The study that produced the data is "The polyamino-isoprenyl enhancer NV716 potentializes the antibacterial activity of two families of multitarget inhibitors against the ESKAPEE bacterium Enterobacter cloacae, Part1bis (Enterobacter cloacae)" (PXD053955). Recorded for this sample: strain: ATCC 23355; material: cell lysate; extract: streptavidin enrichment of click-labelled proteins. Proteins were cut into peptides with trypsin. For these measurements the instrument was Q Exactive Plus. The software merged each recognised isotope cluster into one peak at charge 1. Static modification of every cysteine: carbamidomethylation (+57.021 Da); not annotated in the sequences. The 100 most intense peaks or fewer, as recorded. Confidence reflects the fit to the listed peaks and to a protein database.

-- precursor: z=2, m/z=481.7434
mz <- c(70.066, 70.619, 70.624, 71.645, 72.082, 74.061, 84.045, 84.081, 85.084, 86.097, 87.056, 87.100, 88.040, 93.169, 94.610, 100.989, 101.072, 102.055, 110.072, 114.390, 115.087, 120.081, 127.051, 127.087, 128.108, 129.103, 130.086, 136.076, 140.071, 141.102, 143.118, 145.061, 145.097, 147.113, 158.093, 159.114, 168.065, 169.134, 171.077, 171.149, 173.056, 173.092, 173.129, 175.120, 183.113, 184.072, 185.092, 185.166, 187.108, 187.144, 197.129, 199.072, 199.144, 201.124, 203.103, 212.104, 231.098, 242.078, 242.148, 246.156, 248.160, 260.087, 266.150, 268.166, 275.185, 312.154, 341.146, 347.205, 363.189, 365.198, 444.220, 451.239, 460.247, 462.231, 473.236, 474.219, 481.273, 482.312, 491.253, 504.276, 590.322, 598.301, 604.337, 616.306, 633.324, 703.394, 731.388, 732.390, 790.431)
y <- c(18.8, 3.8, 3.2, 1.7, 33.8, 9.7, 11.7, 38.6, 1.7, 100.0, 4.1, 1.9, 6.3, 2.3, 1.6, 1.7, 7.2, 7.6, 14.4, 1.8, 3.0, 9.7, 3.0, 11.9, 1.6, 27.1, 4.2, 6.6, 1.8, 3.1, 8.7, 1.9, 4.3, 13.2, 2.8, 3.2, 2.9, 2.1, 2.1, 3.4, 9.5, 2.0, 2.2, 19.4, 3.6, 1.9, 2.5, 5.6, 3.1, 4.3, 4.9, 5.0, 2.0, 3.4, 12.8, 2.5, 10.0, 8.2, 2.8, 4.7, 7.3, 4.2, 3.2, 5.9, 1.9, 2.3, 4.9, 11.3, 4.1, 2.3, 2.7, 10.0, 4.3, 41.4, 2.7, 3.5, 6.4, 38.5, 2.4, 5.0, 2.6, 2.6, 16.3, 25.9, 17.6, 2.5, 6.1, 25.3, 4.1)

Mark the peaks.
- 147.113: y1 +K
- 248.160: y2 +T
- 363.189: y3 +D
- 491.253: y4 +Q
- 604.337: y5 +I
- 703.394: y6 +V
- 790.431: y7 +S
- 173.056: b2 +DG
- 260.087: b3 +S
- 129.103: y1-H2O
- 130.086: y1-NH3
- 474.219: y4-NH3
- 242.078: b3-H2O
- 341.146: b4-H2O
- 88.040: a1
- 145.061: a2
- 473.236: p-NH3²⁺
- 72.082: imm(V)
- 74.061: imm(T)
- 84.045: imm(Q-NH3)
- 84.081: imm(K-NH3)
- 86.097: imm(L/I)
- 101.072: imm(Q)
- 85.084: imm(K-NH3)+i
- 87.100: imm(L/I)+i

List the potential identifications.
DGSVIQDTK
Conf.: secure, 99%

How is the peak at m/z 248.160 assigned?
m/z: 248.160 | Ion: y2 | Description: the last 2 residues (TK), charge 1+